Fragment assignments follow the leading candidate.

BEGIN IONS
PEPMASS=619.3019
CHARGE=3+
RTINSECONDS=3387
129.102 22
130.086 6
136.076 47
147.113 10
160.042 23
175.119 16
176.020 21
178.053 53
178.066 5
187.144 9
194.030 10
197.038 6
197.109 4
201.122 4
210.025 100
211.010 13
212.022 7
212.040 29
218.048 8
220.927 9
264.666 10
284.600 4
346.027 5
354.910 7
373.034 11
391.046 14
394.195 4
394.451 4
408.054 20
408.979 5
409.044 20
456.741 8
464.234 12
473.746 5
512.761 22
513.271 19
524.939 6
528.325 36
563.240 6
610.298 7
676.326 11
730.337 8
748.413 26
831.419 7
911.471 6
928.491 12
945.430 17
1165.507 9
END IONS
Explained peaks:
y1 +R	175.119
y4 +PQK	528.325
y4++	264.666
y6 +GY	748.413
y7 +Y	911.471
y8++ +N	513.271
b6	730.337
b8 +TN	945.430
b10 +YG	1165.507
a2	187.144
imm(Y)	136.076
Candidate: LTRDEDTNYGYPQKR 99%
Modifications: none
Chemical formula: C79H122N24O28
Calculated monoisotopic mass: 1854.8860 Da
Error: -1.2 ppm
Share of listed intensity explained: 28%
Cleavages seen: 7 of 14
From protein: Small ribosomal subunit protein RACK1 (Rack1, O18640)
Position in protein: 45-59
Observed mass: 1854.884 Da
Stretches of unproven order: L1-D6, P12-K14

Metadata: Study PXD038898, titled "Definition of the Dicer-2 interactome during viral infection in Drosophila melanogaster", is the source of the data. The sample was sourced from Drosophila melanogaster. Sample conditions: material: whole adult flies; extract: anti-GFP immunoprecipitate. Protease used: trypsin. Acquisition was done on Q Exactive.